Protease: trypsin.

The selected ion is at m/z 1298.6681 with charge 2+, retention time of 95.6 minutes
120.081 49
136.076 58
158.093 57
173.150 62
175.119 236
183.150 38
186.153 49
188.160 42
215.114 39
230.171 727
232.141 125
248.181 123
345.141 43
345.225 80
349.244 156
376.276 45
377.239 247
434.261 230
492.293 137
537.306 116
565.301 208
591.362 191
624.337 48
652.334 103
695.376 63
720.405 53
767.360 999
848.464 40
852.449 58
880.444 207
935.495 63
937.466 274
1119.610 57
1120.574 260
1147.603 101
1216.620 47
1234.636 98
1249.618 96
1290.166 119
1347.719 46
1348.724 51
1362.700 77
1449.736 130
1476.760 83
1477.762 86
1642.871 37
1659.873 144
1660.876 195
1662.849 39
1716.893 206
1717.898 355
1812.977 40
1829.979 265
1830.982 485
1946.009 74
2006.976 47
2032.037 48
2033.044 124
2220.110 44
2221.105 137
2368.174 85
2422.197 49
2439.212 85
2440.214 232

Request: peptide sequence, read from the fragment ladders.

Charge 2+ and m/z 1298.6681 put the neutral mass of the precursor at 2595.322 Da.

y ladder, read from the C-terminal end, beginning with water plus a proton (19.018):
y1 175.119: +156.101 = R
y2 232.141: +57.022 = G
y3 345.225: +113.084 = L/I
y4 492.293: +147.068 = F
y5 591.362: +99.069 = V
y6 720.405: +129.043 = E
y7 848.464: +128.059 = Q
y8 935.495: +87.031 = S
y10 1120.574: +185.079 = possibly A + N, or G + Q (order not shown)
y11 1249.618: +129.044 = E
y12 1362.700: +113.082 = L/I
y13 1449.736: +87.036 = S
y15 1659.873: +210.137 = possibly L/I + P (order not shown)
y16 1716.893: +57.020 = G
y17 1829.979: +113.086 = L/I
y19 2032.037: +202.058 = possibly A + M, or D + S (order not shown)
y21 2220.110: +188.073 = possibly G + M, or S + T (order not shown)
Delta mass, final y ion to intact peptide (MH+): 376.22 = F with the terminal +229.16

The b-ion series, read from the N-terminus, with a start of 1.007 (one proton):
b1 377.239: +376.232 = F with the terminal +229.16
b2 434.261: +57.022 = G
b3 565.301: +131.040 = M
b4 652.334: +87.033 = S
b5 767.360: +115.026 = D
b6 880.444: +113.084 = L/I
b7 937.466: +57.022 = G
b9 1147.603: +210.137 = possibly L/I + P (order not shown)
b10 1234.636: +87.033 = S
b11 1347.719: +113.083 = L/I
b12 1476.760: +129.041 = E

The steps fix [TMT6plex]-FGMSDLG(210.137 Da)SLE(185.079 Da)SQEVFLGR, where a mass stands for residues that they leave open. L = Leu or Ile.

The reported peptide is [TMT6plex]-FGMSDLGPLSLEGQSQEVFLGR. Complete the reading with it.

210.137 Da is PL, whose residues add up to 210.137.
185.079 Da is GQ, whose residues add up to 185.080.
Its calculated mass is 2595.321 Da, and the precursor gives 2595.322.

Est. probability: 99%
Peak assignments:
m/z 767.360: b5
m/z 230.171: whole tag
m/z 1830.982: y17 isotope
m/z 1717.898: y16 isotope
m/z 937.466: b7
m/z 1829.979: y17
m/z 1120.574: y10
m/z 377.239: b1
m/z 175.119: y1
m/z 434.261: b2
m/z 565.301: b3
m/z 880.444: b6
m/z 1716.893: y16
m/z 1660.876: y15 isotope
m/z 591.362: y5
m/z 349.244: a1
m/z 1659.873: y15
m/z 492.293: y4
m/z 1449.736: y13
m/z 232.141: y2
m/z 1290.166: parent-17(2+)
m/z 537.306: a3
m/z 652.334: b4
m/z 1147.603: b9
m/z 1234.636: b10
m/z 1249.618: y11
m/z 1477.762: b12 isotope
m/z 1476.760: b12
m/z 345.225: y3
m/z 1362.700: y12
m/z 935.495: y8
m/z 852.449: a6
m/z 1119.610: a9
m/z 158.093: y1-17
m/z 720.405: y6
m/z 1348.724: b11 isotope
m/z 120.081: immonium F
m/z 624.337: a4
m/z 2032.037: y19
m/z 1216.620: b10-18
m/z 1347.719: b11
m/z 2220.110: y21
m/z 345.141: int. SQE
m/z 848.464: y7
m/z 215.114: y2-17